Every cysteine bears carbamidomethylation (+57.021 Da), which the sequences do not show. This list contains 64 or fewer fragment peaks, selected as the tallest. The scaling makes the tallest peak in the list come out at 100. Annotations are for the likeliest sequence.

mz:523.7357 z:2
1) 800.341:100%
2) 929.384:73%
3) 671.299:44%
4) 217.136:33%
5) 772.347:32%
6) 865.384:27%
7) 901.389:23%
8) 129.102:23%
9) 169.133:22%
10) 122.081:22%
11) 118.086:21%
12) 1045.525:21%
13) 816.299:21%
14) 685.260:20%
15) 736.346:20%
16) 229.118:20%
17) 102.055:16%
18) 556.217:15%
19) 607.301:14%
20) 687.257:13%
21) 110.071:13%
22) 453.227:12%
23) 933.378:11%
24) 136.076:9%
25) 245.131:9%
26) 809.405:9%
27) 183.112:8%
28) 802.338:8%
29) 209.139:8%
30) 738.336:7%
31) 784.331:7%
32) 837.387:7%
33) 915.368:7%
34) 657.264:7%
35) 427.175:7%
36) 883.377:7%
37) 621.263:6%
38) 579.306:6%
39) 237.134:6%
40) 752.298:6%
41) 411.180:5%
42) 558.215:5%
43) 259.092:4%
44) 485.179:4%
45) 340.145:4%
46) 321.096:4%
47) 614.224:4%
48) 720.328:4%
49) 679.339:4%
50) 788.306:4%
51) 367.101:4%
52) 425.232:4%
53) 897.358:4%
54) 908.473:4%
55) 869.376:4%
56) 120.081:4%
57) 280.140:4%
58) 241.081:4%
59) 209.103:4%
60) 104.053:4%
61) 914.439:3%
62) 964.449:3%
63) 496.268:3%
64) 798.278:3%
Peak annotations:
118.086 y1 +V
802.338 y7
933.378 y8 +M
245.131 b2 +LM
453.227 b4 +AH
671.299 b6 +AM[Oxidation]
800.341 b7 +E
929.384 b8 +E
229.118 y2-H2O
738.336 y7-CH4SO
784.331 y7-H2O
869.376 y8-CH4SO
915.368 y8-H2O
607.301 b6-CH4SO
736.346 b7-CH4SO
865.384 b8-CH4SO
217.136 a2
425.232 a4
772.347 a7
901.389 a8
209.103 AH internal
241.081 EE-H2O internal
259.092 EE internal
280.140 AHA internal
340.145 MAH internal
411.180 MAHA internal
427.175 AHAM[Oxidation] internal
485.179 HAM[Oxidation]E internal
102.055 imm. E
104.053 imm. M
110.071 imm. H
ID: LMAHAM[Oxidation]EEV, very strong
Molecular formula: C43H71N11O15S2
Monoisotopic mass: 1045.4573 Da
Precursor error: -0.4 ppm
Share of listed intensity explained: 65%
Bonds covered: 6 of 8
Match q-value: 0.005
Protein match: KH domain-containing, RNA-binding, signal transduction-associated protein 1 (KHDRBS1, Q07666)
Observed mass: 1045.457 Da

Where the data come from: PMA-differentiated THP-1 cells infected with BCG-GFP; lysis, immunoprecipitation with W6/32 (HLA class I), acid elution, RP-HPLC cleanup into two pooled fractions (odd/even); nanoLC-MS/MS on Orbitrap Fusion Lumos, HCD, searched with no enzyme specificity. Recorded for this sample: organism: Homo sapiens infected with Mycobacterium bovis BCG; strain: THP-1; material: macrophage-like cells (PMA-differentiated); treatment: infection with BCG-GFP; extract: HLA class I-bound peptides (W6/32 immunoprecipitation); fraction: pooled odd HPLC fractions. A protease was not used on the sample before the peptides were measured. The mass spectrometer was Orbitrap Fusion Lumos.